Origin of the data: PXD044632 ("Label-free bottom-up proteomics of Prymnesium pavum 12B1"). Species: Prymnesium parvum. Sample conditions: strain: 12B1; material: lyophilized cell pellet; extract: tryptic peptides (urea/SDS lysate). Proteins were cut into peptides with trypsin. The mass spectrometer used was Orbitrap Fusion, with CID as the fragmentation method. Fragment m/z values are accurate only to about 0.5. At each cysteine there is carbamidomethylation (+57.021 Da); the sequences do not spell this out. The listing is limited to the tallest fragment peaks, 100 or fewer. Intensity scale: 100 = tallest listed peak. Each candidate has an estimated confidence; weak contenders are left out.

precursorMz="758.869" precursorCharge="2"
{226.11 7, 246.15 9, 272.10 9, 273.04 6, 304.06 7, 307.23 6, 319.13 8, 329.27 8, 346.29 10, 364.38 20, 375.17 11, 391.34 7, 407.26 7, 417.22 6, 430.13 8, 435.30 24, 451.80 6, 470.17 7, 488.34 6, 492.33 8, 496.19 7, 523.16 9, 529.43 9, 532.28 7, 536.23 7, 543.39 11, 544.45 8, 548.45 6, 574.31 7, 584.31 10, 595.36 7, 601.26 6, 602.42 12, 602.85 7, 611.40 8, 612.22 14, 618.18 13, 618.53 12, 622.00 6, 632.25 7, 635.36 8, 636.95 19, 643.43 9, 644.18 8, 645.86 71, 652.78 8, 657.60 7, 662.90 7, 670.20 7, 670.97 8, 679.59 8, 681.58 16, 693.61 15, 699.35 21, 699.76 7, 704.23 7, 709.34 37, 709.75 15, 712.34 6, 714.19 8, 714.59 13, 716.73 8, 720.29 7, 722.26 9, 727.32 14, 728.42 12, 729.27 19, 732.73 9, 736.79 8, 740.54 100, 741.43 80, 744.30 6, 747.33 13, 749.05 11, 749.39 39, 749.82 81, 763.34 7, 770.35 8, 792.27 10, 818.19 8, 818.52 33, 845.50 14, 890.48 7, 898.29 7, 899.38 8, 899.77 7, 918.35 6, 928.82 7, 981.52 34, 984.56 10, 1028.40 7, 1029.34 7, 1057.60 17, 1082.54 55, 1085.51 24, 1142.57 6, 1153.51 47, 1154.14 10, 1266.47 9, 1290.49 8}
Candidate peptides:
1) LLHATYAEGADEAR, 0.99
Chemical formula: C65H101N19O23
Explained intensity: 38%
Bond coverage: 9 of 13
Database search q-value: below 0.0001
Taxon: Prymnesium parvum
Peak annotations: y(2)+ +AR = 246.15, y(3)+ +E = 375.17, y(6)+ +GAD = 618.18, y(7)+ +E = 747.33, y(8)+ +A = 818.52, y(9)+ +Y = 981.52, y(10)+ +T = 1082.54, y(11)+ +A = 1153.51, y(12)+ +H = 1290.49, y(12)++ = 645.86, b(3)+ +LLH = 364.38, b(4)+ +A = 435.30, b(5)+ +T = 536.23, b(6)+ +Y = 699.35, b(7)+ +A = 770.35, b(8)+ +E = 899.38, b(11)+ +GAD = 1142.57, y(5)-H2O+ = 543.39, y(6)-NH3+ = 601.26, y(7)-H2O+ = 729.27, b(3)-H2O+ = 346.29, b(4)-H2O+ = 417.22, b(6)-H2O+ = 681.58, a(4)+ = 407.26, precursor-H2O++ = 749.82